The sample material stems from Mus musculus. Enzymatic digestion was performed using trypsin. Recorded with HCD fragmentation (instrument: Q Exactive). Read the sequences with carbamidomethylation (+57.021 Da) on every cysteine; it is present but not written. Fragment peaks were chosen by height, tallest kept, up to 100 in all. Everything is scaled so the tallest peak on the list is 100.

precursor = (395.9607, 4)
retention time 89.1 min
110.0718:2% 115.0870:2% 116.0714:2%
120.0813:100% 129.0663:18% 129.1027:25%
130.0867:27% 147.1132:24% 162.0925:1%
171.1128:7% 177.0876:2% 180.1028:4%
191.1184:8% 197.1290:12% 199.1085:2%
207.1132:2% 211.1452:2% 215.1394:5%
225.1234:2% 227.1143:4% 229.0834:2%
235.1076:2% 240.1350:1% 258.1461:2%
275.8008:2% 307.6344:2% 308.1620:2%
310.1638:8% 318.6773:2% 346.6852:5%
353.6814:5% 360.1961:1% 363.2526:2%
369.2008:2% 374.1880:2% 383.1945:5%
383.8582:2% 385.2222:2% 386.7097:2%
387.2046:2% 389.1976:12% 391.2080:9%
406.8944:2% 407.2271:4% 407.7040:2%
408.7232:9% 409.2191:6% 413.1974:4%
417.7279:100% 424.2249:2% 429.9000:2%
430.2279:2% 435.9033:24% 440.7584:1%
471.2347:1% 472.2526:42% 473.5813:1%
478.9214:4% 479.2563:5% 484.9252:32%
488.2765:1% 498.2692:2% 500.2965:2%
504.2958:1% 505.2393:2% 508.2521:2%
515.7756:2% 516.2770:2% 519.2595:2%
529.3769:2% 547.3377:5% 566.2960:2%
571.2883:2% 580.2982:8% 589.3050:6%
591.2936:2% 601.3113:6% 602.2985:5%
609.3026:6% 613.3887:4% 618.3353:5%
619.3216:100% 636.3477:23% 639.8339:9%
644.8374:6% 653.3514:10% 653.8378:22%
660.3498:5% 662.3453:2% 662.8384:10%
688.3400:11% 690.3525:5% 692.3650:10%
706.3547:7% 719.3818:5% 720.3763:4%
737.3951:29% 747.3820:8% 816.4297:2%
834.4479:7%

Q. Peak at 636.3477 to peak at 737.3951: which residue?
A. It works out to 101.0474, which fits threonine (T) (residue mass 101.0477).

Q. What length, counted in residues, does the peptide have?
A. 14 residues long.

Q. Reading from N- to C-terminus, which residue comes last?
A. K, lysine.

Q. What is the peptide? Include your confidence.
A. GAFSRLDPTGRFEK 99%

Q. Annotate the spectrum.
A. 120.0813 (imm. F) | 129.0663 (b2) | 129.1027 (y1-H2O) | 130.0867 (y1-NH3) | 147.1132 (y1) | 171.1128 (PT-CO internal) | 199.1085 (PT internal) | 207.1132 (FS-CO internal) | 235.1076 (FS internal) | 258.1461 (y2-H2O) | 310.1638 (y5-NH3(2+)) | 318.6773 (y5(2+)) | 360.1961 (y6-H2O(2+)) | 369.2008 (y6(2+)) | 385.2222 (RLD internal) | 391.2080 (FSR internal) | 406.8944 (y10(3+)) | 408.7232 (y7-H2O(2+)) | 409.2191 (y7-NH3(2+)) | 417.7279 (y7(2+)) | 472.2526 (SRLD internal) | 484.9252 (y12(3+)) | 504.2958 (FSRL internal) | 571.2883 (b11-NH3(2+)) | 618.3353 (y5-H2O) | 619.3216 (y5-NH3) | 636.3477 (y5) | 688.3400 (PTGRFE internal) | 719.3818 (y6-H2O) | 737.3951 (y6) | 747.3820 (b7) | 834.4479 (y7)

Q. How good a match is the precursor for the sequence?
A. Taking 395.9599 as the calculated m/z, the error equals +1.9 ppm.

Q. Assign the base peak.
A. m/z 120.0813 represents imm. F, namely the immonium ion of phenylalanine.

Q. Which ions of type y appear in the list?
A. y1, y5, y6, y7, y10 and y12.

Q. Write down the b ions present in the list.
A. b2 and b7.